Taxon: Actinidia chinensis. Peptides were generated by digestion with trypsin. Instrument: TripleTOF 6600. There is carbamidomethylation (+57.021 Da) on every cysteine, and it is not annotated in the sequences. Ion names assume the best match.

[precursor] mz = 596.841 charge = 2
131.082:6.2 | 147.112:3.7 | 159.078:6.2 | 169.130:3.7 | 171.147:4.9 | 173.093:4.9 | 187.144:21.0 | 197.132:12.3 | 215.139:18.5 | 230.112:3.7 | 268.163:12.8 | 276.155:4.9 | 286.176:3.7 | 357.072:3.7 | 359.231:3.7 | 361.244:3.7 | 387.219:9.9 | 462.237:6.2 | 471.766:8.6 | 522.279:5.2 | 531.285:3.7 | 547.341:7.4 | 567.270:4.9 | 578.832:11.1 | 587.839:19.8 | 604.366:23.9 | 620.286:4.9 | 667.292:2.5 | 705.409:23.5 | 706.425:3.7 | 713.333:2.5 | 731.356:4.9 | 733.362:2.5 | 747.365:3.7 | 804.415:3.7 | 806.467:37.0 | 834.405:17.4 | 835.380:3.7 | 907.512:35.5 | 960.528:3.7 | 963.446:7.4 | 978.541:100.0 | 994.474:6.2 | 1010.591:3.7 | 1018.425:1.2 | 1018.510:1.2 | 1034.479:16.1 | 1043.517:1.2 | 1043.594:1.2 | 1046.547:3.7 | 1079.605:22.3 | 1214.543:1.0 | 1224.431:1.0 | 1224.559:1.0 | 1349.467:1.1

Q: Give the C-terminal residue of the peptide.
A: Lysine, written K.

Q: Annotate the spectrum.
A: y1 at 147.112 | y3 at 361.244 | y5 at 547.341 | y6 at 604.366 | y7 at 705.409 | y8 at 806.467 | y9 at 907.512 | y10 at 978.541 | y11 at 1079.605 | b2 at 215.139 | b3 at 286.176 | b4 at 387.219 | b8 at 733.362 | y10-H2O at 960.528 | y11-H2O++ at 531.285 | b2-H2O at 197.132 | b3-H2O at 268.163 | a2 at 187.144 | a4 at 359.231 | precursor-H2O++ at 587.839 | internal TG-CO at 131.082 | internal TG at 159.078 | internal TA at 173.093

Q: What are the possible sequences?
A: ITATTTGSVTLK (confidence 0.99)

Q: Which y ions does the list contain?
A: y1, y3, y5, y6, y7, y8, y9, y10 and y11.

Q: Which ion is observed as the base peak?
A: m/z 978.541, ion y10, the last 10 residues (ATTTGSVTLK), charge 1+.

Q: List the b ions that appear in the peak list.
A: b2, b3, b4 and b8.

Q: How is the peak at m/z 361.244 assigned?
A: You are looking at y3 at m/z 361.244, which corresponds to the last 3 residues (TLK), charge 1+.